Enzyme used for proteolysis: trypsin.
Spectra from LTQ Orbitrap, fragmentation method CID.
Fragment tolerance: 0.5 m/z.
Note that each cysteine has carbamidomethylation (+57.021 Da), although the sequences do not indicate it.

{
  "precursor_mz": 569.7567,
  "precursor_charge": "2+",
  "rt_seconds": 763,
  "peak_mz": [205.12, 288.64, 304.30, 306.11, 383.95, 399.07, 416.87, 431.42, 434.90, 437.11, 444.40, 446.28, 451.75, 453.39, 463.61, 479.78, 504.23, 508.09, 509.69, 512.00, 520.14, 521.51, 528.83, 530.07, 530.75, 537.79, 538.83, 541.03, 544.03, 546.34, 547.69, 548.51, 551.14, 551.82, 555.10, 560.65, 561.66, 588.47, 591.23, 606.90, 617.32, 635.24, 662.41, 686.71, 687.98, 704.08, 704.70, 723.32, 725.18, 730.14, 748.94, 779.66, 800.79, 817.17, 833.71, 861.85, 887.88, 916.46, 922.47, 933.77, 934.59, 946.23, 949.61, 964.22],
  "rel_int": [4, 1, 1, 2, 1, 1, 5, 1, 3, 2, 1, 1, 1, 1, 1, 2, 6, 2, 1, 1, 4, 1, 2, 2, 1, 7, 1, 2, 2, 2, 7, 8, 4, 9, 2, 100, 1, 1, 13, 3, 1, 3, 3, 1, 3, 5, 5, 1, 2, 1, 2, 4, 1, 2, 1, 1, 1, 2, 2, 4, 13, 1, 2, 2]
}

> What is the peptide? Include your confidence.
1. GM(ox)TELSAEER, probability 99%

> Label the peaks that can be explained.
prec-H2O 2+	560.65
y5	591.23
y8	934.59
y4	504.23
a5	520.14
b2	205.12
b6	635.24
b3	306.11
y8-H2O	916.46
b9	964.22

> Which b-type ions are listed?
b2, b3, b6 and b9.

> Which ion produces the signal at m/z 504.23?
The peak at m/z 504.23 comes from y4, that is, the last 4 residues (AEER), charge 1+.

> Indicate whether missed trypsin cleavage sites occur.
No missed cleavages.